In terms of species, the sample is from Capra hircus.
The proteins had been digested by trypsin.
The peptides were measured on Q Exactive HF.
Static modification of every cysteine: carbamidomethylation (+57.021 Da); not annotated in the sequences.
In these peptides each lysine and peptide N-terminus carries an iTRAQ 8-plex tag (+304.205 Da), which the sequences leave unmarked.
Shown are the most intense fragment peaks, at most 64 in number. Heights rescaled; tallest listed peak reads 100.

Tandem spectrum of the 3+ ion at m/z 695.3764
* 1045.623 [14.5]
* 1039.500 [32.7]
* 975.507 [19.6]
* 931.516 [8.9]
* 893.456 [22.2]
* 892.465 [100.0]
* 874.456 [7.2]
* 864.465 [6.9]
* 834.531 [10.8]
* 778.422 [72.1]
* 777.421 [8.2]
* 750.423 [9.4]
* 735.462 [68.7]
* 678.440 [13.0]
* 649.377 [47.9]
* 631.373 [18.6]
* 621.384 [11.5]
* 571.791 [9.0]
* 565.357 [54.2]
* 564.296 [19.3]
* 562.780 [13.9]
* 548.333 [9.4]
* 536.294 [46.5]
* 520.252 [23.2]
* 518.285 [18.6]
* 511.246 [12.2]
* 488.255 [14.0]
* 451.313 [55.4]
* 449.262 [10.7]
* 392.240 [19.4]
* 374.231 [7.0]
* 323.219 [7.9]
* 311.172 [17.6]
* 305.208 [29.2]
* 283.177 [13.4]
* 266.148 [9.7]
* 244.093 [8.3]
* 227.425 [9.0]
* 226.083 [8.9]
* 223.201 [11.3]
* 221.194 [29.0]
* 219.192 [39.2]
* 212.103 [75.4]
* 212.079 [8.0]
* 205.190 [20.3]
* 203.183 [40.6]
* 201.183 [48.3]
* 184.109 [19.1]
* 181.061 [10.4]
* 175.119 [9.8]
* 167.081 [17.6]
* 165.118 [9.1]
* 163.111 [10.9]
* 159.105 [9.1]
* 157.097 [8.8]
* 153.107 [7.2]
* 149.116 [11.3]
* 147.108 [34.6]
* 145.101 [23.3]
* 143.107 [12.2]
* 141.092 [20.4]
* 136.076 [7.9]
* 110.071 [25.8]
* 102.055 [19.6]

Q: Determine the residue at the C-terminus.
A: Lysine (K).

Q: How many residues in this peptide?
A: 14 amino acid residues.

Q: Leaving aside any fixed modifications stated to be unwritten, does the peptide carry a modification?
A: Yes, this peptide carries oxidation on M7.

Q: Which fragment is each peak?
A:
E immonium: 102.055
internal-VG: 157.097
internal-PN: 212.103
internal-EN: 244.093
tag ion: 305.208
b1: 392.240
b2: 449.262
y1: 451.313
b3-H2O: 518.285
b3: 536.294
y2-NH3: 548.333
y2: 565.357
a4: 621.384
b4-H2O: 631.373
b4: 649.377
y3: 678.440
y4: 735.462
a5: 750.423
b5: 778.422
y5: 834.531
a6: 864.465
b6-H2O: 874.456
b6: 892.465
b7: 1039.500
y7: 1045.623

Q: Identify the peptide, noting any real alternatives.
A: {"SGSLENM[+15.9949]PNVGINK": "99%"}

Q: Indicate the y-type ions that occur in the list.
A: y1, y2, y3, y4, y5 and y7.

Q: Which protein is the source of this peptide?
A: Biliverdin reductase A (A0A8C2QR99), residues 248 to 261 (not unique: other genes encoding it, 4).

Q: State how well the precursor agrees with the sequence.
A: m/z (calc) = 695.3804; error = -5.7 ppm.

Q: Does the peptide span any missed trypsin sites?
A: No site was missed.